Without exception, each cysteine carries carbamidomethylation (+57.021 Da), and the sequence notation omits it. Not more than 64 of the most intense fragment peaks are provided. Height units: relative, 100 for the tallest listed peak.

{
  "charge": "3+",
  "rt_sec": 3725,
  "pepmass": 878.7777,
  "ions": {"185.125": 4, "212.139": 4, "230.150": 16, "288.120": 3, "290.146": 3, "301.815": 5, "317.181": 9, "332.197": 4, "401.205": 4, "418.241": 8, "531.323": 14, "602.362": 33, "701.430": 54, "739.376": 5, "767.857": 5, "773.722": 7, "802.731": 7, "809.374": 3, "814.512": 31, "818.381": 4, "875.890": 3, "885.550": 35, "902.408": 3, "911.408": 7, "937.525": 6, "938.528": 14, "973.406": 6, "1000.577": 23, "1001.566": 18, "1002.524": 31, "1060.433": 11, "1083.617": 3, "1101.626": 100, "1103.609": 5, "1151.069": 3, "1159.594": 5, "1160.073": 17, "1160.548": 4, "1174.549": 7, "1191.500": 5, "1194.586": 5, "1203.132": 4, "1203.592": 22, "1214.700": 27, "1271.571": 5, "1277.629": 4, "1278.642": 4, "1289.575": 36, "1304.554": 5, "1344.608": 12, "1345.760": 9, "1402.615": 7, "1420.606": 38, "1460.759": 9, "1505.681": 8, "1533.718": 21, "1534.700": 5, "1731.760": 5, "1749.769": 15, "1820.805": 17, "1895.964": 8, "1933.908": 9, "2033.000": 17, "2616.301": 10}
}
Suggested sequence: TKSPSTHGSYQDMITDAIVALKDR (confidence 99%)
Modified residues: none | Calculated mass: 2633.3119 Da | Mass error: -0.2 ppm | Matched intensity: 69% | Bond coverage: 15 of 23 | Protein's organism: Sordaria macrospora
Interpreted peaks: [(212.139, "b2-H2O"), (230.150, "b2"), (288.120, "int TDA"), (290.146, "y2"), (317.181, "b3"), (401.205, "int ITDA"), (418.241, "y3"), (531.323, "y4"), (602.362, "y5"), (701.430, "y6"), (739.376, "b7"), (809.374, "b15-NH3²⁺"), (814.512, "y7"), (885.550, "y8"), (902.408, "b17-NH3²⁺"), (1000.577, "y9"), (1083.617, "y10-H2O"), (1101.626, "y10"), (1151.069, "y21-NH3²⁺"), (1159.594, "y21²⁺"), (1174.549, "b11"), (1194.586, "y22-NH3²⁺"), (1214.700, "y11"), (1271.571, "b12-H2O"), (1289.575, "b12"), (1345.760, "y12"), (1402.615, "b13-H2O"), (1420.606, "b13"), (1460.759, "y13"), (1533.718, "b14"), (1731.760, "b16-H2O"), (1749.769, "b16"), (1820.805, "b17"), (1895.964, "y17"), (1933.908, "b18")]

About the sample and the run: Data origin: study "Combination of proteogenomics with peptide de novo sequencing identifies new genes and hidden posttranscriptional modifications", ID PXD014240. Species: Sordaria macrospora. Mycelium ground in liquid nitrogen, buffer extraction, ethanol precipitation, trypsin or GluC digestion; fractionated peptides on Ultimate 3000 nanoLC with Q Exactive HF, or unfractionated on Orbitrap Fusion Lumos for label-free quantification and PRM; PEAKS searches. Sample conditions: strain: R19027 (wild type); genotype: wild type; genome: PRJNA391581; material: mycelium; time: 7 days; medium: BMM liquid medium; method: trypsin digestion, pH 8. The peptides come from proteins digested with trypsin.